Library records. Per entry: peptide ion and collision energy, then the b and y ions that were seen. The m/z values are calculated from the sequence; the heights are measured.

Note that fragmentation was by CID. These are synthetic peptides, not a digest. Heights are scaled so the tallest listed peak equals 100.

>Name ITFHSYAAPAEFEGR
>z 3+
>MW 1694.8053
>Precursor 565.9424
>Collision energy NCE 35
m/z       INTENSITY assignment
175.12    1         y1
181.10    1         y3^2+
215.14    1         b2
232.14    3         y2
254.63    1         y4^2+
319.15    1         y5^2+
361.18    4         y3
362.21    1         b3
375.18    1         b6^2+
403.20    100       y7^2+
410.70    1         b7^2+
438.71    9         y8^2+
446.22    15        b8^2+
494.75    8         b9^2+
499.27    1         b4
508.25    15        y4
530.27    16        b10^2+
586.30    1         b5
594.79    16        b11^2+
599.28    1         y11^2+
637.29    14        y5
668.32    5         b12^2+
708.33    8         y6
732.84    2         b13^2+
741.34    3         y13^2+
749.36    1         b6
761.35    1         b14^2+
791.87    1         y14^2+
805.38    22        y7
820.40    5         b7
876.42    1         y8
891.44    52        b8
947.46    1         y9
1059.53   1         b10
1188.57   1         b11
1197.55   1         y11
//

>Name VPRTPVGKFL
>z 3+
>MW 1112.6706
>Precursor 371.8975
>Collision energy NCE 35
m/z       INTENSITY assignment
132.10    1         y1
177.12    1         b3^2+
197.13    1         b2
227.64    1         b4^2+
232.65    1         y4^2+
276.17    4         b5^2+
279.17    2         y2
282.18    1         y5^2+
325.70    10        b6^2+
330.71    3         y6^2+
353.23    1         b3
354.21    1         b7^2+
381.23    1         y7^2+
407.27    1         y3
418.26    1         b8^2+
454.28    2         b4
459.28    9         y8^2+
464.29    16        y4
491.80    3         b9^2+
507.81    100       y9^2+
551.33    1         b5
563.36    2         y5
650.40    1         b6
660.41    1         y6
707.42    1         b7
761.46    1         y7
835.51    1         b8
917.56    1         y8
//

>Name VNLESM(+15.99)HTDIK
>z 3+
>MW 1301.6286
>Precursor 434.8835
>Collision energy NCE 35
m/z       INTENSITY assignment
147.11    3         y1
214.12    32        b2
260.20    69        y2
307.17    1         y5^2+
327.20    7         b3
375.22    1         y3
380.69    2         y6^2+
414.19    6         b7^2+
424.20    31        y7^2+
456.25    3         b4
464.71    1         b8^2+
476.27    1         y4
488.72    19        y8^2+
522.23    60        b9^2+
543.28    1         b5
545.27    100       y9^2+
578.77    1         b10^2+
602.29    73        y10^2+
613.33    1         y5
690.31    1         b6
827.37    1         b7
847.40    1         y7
928.42    1         b8
976.44    1         y8
1043.45   1         b9
//

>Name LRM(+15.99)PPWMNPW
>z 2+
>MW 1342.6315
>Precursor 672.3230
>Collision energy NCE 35
m/z       INTENSITY assignment
205.10    6         y1
270.19    6         b2
302.15    86        y2
306.17    2         b5^2+
399.21    4         b6^2+
416.19    23        y3
417.23    15        b3
464.73    4         b7^2+
514.28    8         b4
521.75    10        b8^2+
547.23    8         y4
570.28    33        b9^2+
611.33    3         b5
733.31    2         y5
797.41    13        b6
830.37    3         y6
927.42    15        y7
928.45    47        b7
1042.50   100       b8
1074.45   10        y8
1139.55   5         b9
1230.55   1         y9
//

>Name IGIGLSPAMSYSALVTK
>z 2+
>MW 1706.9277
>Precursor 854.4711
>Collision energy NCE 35
m/z       INTENSITY assignment
248.16    1         y2
284.20    1         b3
341.22    6         b4
347.23    3         y3
434.74    1         y8^2+
454.30    6         b5
460.31    3         y4
500.26    1         y9^2+
531.35    1         y5
541.33    6         b6
584.31    5         y11^2+
618.38    5         y6
638.39    2         b7
684.37    1         y13^2+
709.42    4         b8
712.88    3         y14^2+
769.42    14        y15^2+
781.45    9         y7
797.93    7         y16^2+
840.46    4         b9
868.48    10        y8
927.50    5         b10
999.52    9         y9
1070.56   4         y10
1090.56   3         b11
1167.61   100       y11
1177.59   1         b12
1248.63   3         b13
1254.64   58        y12
1361.71   4         b14
1367.72   5         y13
1424.75   8         y14
1460.78   8         b15
1537.83   1         y15
1561.83   2         b16
//

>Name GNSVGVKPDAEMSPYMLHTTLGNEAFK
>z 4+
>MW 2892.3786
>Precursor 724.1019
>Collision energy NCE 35
m/z       INTENSITY assignment
247.63    1         y4^2+
259.10    2         b3
294.18    1         y2
321.68    1         b7^2+
333.17    1         y6^2+
358.17    2         b4
365.22    1         y3
370.21    1         b8^2+
373.19    1         y10^3+
389.71    1         y7^2+
410.89    1         y11^3+
415.19    1         b5
427.72    1         b9^2+
440.23    1         y8^2+
454.57    1         y12^3+
463.24    1         b10^2+
490.76    1         y9^2+
494.26    1         y4
508.92    1         y13^3+
514.26    2         b6
527.76    2         b11^2+
541.27    21        y14^3+
559.29    2         y10^2+
570.28    15        y15^3+
593.28    7         b12^2+
608.30    3         y5
613.96    11        y16^3+
615.83    2         y11^2+
636.80    7         b13^2+
638.63    1         b18^3+
642.36    2         b7
656.98    3         y17^3+
665.33    4         y6
680.66    1         y18^3+
681.35    2         y12^2+
685.32    2         b14^2+
719.00    1         y19^3+
739.41    1         b8
743.69    1         b21^3+
751.35    4         y20^3+
762.88    4         y13^2+
778.41    2         y7
800.72    1         b23^3+
811.41    100       y14^2+
832.38    1         b16^2+
843.73    1         b24^3+
854.92    59        y15^2+
867.41    2         b25^3+
879.46    80        y8
916.43    1         b26^3+
920.44    27        y16^2+
925.47    1         b10
957.45    1         b18^2+
980.50    2         y9
1007.97   1         b19^2+
1020.48   3         y18^2+
1054.52   5         b11
1058.50   1         b20^2+
1117.56   1         y10
1126.52   4         y20^2+
1143.55   1         b22^2+
1185.56   2         b12
1190.57   1         y21^2+
1200.57   1         b23^2+
1230.65   1         y11
1272.59   2         b13
1300.61   1         b25^2+
//

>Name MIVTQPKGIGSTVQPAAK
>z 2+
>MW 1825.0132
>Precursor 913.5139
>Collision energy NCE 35
m/z       INTENSITY assignment
289.19    1         y3
344.20    5         b3
386.24    24        y4
445.25    4         b4
484.78    1         b9^2+
486.28    1         y10^2+
513.29    1         b10^2+
514.30    2         y5
514.79    1         y11^2+
573.31    6         b5
607.33    1         b12^2+
613.37    2         y6
627.36    9         y13^2+
670.36    1         b6
691.39    2         y14^2+
714.41    3         y7
741.92    17        y15^2+
769.42    2         b15^2+
791.45    17        y16^2+
798.45    5         b7
801.45    11        y8
804.94    4         b16^2+
840.46    6         b17^2+
847.99    3         y17^2+
855.48    4         b8
858.47    21        y9
968.56    12        b9
971.55    6         y10
1025.58   3         b10
1028.57   23        y11
1112.61   9         b11
1156.67   4         y12
1213.66   1         b12
1253.72   100       y13
1312.73   6         b13
1381.78   4         y14
1440.79   29        b14
1482.83   7         y15
1537.84   1         b15
1581.90   2         y16
1608.88   1         b16
1679.91   4         b17
//

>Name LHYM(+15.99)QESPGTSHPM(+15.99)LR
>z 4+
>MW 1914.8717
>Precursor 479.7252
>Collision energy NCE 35
m/z       INTENSITY assignment
175.12    1         y1
218.12    1         y3^2+
251.15    6         b2
252.80    1         y6^3+
266.65    5         y4^2+
281.13    1         b4^2+
286.48    1         y7^3+
288.20    1         y2
305.49    1         y8^3+
335.18    1         y5^2+
337.84    52        y9^3+
345.16    5         b5^2+
366.85    11        y10^3+
378.69    2         y6^2+
409.68    52        b6^2+
409.86    52        y11^3+
414.21    3         b3
429.22    3         y7^2+
435.24    5         y3
452.55    1         y12^3+
457.73    11        y8^2+
462.20    15        b12^3+
494.55    1         b13^3+
501.72    2         b8^2+
506.26    100       y9^2+
530.23    2         b9^2+
532.29    2         y4
543.57    1         b14^3+
549.77    88        y10^2+
561.25    5         b4
580.76    1         b10^2+
581.26    1         b15^3+
614.29    8         y11^2+
624.27    1         b11^2+
669.35    3         y5
689.31    4         b5
741.33    1         b13^2+
756.38    1         y6
814.85    1         b14^2+
818.35    3         b6
833.37    1         y14^2+
857.43    1         y7
871.39    1         b15^2+
905.38    6         b7
914.45    1         y8
//

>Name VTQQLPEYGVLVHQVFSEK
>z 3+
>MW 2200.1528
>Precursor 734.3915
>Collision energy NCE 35
m/z       INTENSITY assignment
276.16    1         y2
329.18    1         b3
363.19    1         y3
369.20    1         y6^2+
437.72    1         y7^2+
457.24    3         b4
487.26    1         y8^2+
510.26    1         y4
543.80    1         y9^2+
570.32    12        b5
609.32    1         y5
621.85    1         y11^2+
703.38    2         y12^2+
767.90    1         y13^2+
796.42    1         b7
796.93    1         b14^2+
816.43    100       y14^2+
872.97    36        y15^2+
874.44    9         y7
919.99    1         b16^2+
937.00    38        y16^2+
959.48    1         b8
963.51    1         b17^2+
973.51    1         y8
1001.03   22        y17^2+
1016.50   1         b9
1028.03   1         b18^2+
1051.55   2         y18^2+
1086.59   1         y9
1115.57   1         b10
1185.66   1         y10
1228.66   1         b11
1242.68   1         y11
1405.75   1         y12
1534.79   1         y13
1631.84   1         y14
1838.98   1         b16
//

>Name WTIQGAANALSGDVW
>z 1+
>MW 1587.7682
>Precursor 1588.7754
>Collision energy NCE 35
m/z       INTENSITY assignment
529.28    1         b4
563.25    2         y5
586.30    1         b5
657.34    4         b6
676.33    1         y6
728.37    6         b7
747.37    2         y7
842.42    5         b8
861.41    7         y8
913.45    16        b9
932.45    6         y9
1003.48   2         y10
1026.54   23        b10
1060.51   15        y11
1113.57   11        b11
1170.59   9         b12
1188.56   16        y12
1285.62   33        b13
1301.65   12        y13
1384.69   100       b14
1402.70   6         y14
//

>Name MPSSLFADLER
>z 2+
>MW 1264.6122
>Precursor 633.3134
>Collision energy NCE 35
m/z       INTENSITY assignment
229.10    5         b2
302.16    1         y5^2+
304.16    3         y2
316.13    6         b3
375.69    1         y6^2+
403.16    3         b4
417.25    20        y3
432.23    2         y7^2+
516.25    14        b5
519.27    1         y9^2+
532.27    22        y4
567.79    90        y10^2+
603.31    49        y5
663.32    7         b6
734.35    4         b7
750.38    100       y6
849.38    10        b8
863.46    23        y7
950.49    21        y8
962.47    1         b9
1037.53   35        y9
1091.51   2         b10
1134.58   20        y10
//